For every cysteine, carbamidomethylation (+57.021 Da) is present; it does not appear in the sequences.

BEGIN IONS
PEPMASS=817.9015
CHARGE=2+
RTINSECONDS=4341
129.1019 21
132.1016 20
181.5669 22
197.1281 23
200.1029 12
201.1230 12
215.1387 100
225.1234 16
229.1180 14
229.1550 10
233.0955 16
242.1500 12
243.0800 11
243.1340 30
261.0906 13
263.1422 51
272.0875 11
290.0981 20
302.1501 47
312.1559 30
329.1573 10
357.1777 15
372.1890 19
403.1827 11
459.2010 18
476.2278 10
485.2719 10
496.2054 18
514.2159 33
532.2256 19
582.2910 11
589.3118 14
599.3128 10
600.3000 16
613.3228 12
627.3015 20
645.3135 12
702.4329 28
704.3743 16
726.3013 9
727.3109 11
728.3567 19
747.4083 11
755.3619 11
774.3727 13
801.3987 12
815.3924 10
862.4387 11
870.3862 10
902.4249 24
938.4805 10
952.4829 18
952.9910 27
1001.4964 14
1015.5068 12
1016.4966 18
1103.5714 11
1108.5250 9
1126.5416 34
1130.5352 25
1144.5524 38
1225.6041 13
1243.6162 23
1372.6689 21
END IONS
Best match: ELSSDLQDKQVEML - secure
PTMs: none | Precursor error: +0.9 ppm | Backbone bonds with an ion: 10 of 13 | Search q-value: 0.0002 | Protein match: IQ motif and SEC7 domain-containing protein 1 (IQSEC1, Q6DN90) | Protein positions: 111-124 | Protein's organism: Homo sapiens | Observed mass: 1633.788 Da
Peaks accounted for: {"y1": 132.10, "internal LS": 201.12, "a2": 215.14, "b2-H2O": 225.12, "internal DL": 229.12, "internal EM-CO": 233.10, "internal LQ": 242.15, "internal EM-H2O": 243.08, "b2": 243.13, "internal EM": 261.09, "y2": 263.14, "internal SSD-H2O": 272.09, "internal SSD": 290.10, "b3-H2O": 312.16, "internal DLQ": 357.18, "internal QDK": 372.19, "internal LSSD": 403.18, "internal LQDK": 485.27, "b5-H2O": 514.22, "b5": 532.23, "b6-H2O": 627.30, "b6": 645.31, "y6": 747.41, "b7-H2O": 755.36, "y7": 862.44, "b8-H2O": 870.39, "b9": 1016.50, "y9": 1103.57, "b10-H2O": 1126.54, "b10": 1144.55, "b11-H2O": 1225.60, "b11": 1243.62, "b12": 1372.67}

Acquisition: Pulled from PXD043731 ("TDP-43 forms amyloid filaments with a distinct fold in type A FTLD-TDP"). Material from Homo sapiens was analysed. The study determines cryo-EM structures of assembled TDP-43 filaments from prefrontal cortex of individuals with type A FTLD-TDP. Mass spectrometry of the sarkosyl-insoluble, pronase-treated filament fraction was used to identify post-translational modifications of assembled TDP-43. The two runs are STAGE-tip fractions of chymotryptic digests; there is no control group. Enzyme used for proteolysis: chymotrypsin. Acquired on Orbitrap Eclipse with HCD.